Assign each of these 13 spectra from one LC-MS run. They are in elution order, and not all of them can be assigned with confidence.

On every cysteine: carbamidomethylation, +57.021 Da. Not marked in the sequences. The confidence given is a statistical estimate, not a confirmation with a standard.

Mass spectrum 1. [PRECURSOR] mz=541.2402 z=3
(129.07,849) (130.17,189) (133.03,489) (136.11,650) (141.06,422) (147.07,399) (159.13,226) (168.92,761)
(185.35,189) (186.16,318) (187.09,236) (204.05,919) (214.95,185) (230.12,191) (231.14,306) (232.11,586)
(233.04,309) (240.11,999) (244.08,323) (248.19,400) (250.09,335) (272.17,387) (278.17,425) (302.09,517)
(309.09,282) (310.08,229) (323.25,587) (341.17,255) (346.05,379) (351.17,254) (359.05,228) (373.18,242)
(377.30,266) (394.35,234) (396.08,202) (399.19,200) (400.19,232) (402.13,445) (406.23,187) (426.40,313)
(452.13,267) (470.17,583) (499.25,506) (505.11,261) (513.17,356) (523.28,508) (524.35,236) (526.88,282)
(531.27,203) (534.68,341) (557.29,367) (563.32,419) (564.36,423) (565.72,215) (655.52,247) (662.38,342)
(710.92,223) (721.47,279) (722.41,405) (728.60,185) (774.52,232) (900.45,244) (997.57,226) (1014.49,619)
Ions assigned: no ion series assigned
Candidate sequences: no peptide assigned

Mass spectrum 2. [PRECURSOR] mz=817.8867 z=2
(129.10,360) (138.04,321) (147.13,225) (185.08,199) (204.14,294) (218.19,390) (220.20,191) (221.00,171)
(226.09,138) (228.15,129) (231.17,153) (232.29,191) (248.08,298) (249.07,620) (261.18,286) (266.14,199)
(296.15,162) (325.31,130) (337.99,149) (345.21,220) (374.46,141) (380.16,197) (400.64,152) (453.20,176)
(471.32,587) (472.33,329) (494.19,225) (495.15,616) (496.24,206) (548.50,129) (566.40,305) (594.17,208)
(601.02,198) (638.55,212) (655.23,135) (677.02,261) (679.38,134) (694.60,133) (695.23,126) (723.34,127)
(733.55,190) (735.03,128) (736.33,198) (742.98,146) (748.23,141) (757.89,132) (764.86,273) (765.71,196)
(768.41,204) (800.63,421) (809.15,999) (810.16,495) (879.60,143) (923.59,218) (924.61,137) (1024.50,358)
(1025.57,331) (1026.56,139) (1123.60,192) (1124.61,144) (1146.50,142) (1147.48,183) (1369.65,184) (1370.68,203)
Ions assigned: 129.10 [y1-H2O], 147.13 [y1], 248.08 [b2-H2O], 249.07 [b2-NH3], 261.18 [y2], 266.14 [b2], 380.16 [b3-NH3], 471.32 [y4], 494.19 [b4-H2O], 495.15 [b4-NH3], 496.24 [b4-NH3 13C], 594.17 [b5-NH3], 695.23 [b6-NH3], 809.15 [p-H2O++], 923.59 [y8], 924.61 [y8 13C], 1024.50 [y9], 1123.60 [y10], 1124.61 [y10 13C], 1146.50 [b10-H2O], 1147.48 [b10-NH3], 1369.65 [y12]
Candidate sequences:
* QHMDVTGEEHPLNK, near certain, 99%
Modified residues: none; Chemical formula: C68H107N21O24S; Error: +4.3 ppm; Cleavages seen: 7 of 13; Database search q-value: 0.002

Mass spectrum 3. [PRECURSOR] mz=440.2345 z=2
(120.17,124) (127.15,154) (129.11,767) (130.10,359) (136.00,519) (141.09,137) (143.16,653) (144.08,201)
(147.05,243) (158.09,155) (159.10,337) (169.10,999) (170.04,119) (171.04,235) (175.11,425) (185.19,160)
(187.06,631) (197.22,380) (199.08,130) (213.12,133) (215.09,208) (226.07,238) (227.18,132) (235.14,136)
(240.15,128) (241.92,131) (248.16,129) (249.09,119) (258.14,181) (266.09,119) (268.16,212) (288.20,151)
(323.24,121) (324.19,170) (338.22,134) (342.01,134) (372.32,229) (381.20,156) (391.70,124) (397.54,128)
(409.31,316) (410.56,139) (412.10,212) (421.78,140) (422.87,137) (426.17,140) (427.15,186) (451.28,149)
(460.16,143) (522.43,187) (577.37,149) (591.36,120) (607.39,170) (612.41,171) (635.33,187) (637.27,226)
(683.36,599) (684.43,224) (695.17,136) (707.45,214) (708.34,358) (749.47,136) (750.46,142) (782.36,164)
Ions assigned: 136.00 [immonium Y], 158.09 [y1-NH3], 175.11 [y1], 215.09 [a2], 338.22 [y2], 372.32 [b3], 409.31 [y3], 637.27 [y5], 750.46 [y6]
Candidate sequences:
* ELEVAYR, toss-up, 60%
* EVIEYAR, long shot, 20%
* something unlisted, long shot, 20%
The fragments do not clearly separate these candidates.

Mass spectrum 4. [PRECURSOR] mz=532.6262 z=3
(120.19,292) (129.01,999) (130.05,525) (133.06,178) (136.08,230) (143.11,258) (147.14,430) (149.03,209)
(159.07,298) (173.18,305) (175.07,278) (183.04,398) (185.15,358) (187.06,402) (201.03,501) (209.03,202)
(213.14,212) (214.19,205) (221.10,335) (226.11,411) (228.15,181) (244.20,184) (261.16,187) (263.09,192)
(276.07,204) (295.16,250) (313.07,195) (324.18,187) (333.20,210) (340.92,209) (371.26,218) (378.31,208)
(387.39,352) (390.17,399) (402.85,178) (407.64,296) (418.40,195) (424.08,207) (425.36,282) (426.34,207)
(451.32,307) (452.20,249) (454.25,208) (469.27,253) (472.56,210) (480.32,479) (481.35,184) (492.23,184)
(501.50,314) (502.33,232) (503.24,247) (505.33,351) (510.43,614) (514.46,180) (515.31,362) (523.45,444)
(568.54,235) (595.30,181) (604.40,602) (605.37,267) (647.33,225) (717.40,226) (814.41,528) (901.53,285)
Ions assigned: no ion series assigned
Candidate sequences: not identified

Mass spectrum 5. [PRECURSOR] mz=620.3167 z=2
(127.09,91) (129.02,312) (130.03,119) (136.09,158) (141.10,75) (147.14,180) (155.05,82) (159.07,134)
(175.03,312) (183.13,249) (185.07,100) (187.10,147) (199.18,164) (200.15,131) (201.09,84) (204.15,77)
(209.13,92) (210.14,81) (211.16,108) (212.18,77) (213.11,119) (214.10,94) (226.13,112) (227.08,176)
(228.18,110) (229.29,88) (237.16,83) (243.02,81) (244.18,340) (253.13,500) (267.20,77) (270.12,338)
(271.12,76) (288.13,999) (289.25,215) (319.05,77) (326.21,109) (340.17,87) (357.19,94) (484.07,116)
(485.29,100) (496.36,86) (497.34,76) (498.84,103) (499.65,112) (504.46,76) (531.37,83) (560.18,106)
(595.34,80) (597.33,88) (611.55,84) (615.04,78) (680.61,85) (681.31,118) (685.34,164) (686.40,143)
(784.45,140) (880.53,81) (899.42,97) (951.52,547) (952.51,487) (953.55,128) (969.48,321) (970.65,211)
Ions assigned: no ion series assigned
Candidate sequences: not identified

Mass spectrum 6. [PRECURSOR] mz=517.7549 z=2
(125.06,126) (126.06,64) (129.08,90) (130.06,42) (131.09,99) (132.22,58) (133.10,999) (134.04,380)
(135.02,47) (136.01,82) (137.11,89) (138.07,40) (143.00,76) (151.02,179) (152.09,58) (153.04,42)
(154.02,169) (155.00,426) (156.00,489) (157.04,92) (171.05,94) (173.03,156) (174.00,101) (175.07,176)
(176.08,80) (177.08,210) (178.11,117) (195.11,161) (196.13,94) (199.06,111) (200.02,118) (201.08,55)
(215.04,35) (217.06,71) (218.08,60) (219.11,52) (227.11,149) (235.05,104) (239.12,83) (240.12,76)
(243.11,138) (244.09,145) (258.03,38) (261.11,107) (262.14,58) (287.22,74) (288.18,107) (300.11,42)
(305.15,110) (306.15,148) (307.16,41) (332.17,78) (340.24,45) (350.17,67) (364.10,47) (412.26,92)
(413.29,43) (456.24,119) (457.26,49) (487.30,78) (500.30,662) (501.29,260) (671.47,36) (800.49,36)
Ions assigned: no ion series assigned
Candidate sequences: not identified

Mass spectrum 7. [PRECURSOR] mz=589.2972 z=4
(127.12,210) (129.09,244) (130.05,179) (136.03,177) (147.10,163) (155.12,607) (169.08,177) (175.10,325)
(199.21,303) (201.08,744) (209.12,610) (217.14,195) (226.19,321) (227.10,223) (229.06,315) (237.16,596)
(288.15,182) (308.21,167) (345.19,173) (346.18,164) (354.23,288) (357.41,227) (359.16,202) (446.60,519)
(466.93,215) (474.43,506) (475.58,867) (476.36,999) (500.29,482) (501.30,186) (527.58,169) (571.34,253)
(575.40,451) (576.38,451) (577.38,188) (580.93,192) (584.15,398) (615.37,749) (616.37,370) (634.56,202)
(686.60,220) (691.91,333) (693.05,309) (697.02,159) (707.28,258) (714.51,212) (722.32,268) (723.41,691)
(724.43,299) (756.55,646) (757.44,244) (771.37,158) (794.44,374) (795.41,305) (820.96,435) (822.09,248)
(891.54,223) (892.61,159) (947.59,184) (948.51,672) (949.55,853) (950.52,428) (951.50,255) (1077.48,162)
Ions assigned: no ion series assigned
Candidate sequences: no confident match

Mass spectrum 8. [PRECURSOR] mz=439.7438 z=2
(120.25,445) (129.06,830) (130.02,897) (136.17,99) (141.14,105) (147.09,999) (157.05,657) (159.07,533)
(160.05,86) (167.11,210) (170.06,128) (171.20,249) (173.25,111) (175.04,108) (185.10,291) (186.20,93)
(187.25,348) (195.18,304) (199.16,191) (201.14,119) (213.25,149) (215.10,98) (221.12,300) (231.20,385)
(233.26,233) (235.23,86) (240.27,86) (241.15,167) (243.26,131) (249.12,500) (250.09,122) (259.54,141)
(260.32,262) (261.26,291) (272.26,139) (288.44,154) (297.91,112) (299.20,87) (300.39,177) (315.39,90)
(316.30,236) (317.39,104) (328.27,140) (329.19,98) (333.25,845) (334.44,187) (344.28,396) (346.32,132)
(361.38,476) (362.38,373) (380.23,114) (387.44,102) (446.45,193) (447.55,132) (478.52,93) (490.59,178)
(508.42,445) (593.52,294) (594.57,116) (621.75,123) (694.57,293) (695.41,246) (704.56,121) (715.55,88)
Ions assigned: 120.25 [immonium F], 129.06 [y1-H2O], 147.09 [y1], 157.05 [a2], 159.07 [immonium W], 167.11 [b2-H2O], 185.10 [b2], 333.25 [y2], 446.45 [y3], 593.52 [y4], 594.57 [y4 13C], 694.57 [y5]
Candidate sequences:
* SPTFIWK, long shot, 35%
* METRTLK, long shot, 35%
* something unlisted, long shot, 30%
The fragments do not clearly separate these candidates.

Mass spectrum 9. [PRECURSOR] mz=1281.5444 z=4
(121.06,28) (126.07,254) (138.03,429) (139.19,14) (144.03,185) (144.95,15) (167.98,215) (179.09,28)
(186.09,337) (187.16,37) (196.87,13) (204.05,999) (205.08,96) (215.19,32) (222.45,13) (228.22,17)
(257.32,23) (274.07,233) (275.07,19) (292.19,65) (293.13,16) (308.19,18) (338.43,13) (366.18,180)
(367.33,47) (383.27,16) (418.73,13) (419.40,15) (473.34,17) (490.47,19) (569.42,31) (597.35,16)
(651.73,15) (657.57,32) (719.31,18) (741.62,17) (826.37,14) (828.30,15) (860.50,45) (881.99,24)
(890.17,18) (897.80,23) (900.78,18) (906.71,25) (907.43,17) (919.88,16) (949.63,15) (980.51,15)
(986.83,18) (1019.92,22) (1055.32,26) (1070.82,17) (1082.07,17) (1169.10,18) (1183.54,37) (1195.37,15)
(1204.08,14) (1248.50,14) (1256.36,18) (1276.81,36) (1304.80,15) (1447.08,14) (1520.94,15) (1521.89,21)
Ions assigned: no ion series assigned
Candidate sequences: no reliable match

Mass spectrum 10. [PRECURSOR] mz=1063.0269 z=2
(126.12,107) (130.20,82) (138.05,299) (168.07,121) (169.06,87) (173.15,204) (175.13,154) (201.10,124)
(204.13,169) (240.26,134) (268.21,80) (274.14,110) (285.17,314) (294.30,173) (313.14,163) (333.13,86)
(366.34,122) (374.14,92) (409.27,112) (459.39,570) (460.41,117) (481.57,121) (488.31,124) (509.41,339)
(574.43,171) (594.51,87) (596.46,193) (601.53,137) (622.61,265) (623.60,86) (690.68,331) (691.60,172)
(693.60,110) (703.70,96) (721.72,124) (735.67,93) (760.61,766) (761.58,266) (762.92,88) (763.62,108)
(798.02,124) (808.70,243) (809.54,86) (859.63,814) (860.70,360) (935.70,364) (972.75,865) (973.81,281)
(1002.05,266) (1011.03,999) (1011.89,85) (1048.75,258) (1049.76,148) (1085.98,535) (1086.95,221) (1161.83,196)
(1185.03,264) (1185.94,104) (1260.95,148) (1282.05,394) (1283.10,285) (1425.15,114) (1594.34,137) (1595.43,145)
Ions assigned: no ion series assigned
Candidate sequences: unassigned

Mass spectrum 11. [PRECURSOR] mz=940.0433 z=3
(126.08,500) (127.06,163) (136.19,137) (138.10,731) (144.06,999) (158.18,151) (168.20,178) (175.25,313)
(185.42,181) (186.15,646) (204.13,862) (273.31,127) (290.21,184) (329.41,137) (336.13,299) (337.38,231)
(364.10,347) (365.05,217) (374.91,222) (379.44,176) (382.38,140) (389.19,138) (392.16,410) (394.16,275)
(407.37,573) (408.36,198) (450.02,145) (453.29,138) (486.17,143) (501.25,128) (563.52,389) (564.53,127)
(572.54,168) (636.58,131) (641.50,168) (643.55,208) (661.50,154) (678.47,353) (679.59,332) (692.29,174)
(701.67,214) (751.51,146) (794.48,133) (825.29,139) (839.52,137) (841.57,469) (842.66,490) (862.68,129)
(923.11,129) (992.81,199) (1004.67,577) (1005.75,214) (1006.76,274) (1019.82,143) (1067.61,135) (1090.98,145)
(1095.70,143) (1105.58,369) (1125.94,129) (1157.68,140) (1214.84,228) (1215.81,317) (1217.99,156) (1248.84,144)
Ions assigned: no ion series assigned
Candidate sequences: none found

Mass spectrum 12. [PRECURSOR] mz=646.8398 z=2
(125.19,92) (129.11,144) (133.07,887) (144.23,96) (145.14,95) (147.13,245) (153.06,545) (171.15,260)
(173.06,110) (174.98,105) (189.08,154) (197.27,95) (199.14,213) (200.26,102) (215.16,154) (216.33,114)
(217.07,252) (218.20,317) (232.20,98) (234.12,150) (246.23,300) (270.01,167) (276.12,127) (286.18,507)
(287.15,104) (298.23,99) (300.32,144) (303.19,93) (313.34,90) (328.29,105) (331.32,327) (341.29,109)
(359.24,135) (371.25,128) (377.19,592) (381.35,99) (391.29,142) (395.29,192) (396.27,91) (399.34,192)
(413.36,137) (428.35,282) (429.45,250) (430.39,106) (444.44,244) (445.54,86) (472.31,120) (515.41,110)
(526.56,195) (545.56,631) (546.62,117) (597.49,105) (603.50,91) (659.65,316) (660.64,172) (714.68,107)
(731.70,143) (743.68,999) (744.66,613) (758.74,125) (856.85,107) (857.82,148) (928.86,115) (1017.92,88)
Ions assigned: no ion series assigned
Candidate sequences: no reliable match

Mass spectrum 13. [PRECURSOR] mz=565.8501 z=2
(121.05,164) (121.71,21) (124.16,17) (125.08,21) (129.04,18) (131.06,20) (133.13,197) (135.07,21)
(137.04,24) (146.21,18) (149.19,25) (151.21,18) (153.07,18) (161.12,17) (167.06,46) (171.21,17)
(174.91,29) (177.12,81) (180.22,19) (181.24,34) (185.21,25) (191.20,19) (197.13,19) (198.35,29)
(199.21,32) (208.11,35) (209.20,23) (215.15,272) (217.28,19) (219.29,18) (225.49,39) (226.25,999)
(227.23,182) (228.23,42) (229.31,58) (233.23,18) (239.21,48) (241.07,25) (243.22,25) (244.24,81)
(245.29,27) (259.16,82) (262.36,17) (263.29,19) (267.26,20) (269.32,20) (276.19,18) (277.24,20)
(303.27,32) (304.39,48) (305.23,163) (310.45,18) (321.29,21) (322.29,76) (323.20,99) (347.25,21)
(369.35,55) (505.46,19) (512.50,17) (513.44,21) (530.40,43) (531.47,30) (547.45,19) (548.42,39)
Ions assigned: no ion series assigned
Candidate sequences: unknown

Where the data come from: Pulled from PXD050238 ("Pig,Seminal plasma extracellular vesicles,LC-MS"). Sample from Sus scrofa domesticus. Conditions of this sample: strain: Yorkshire; material: seminal plasma extracellular vesicles; extract: ultracentrifugation-isolated vesicles, urea lysis, FASP trypsin digest. The proteins had been digested by trypsin. Recorded with HCD fragmentation (instrument: Orbitrap Fusion). Fragment masses are of low resolution, good to about 0.5 m/z.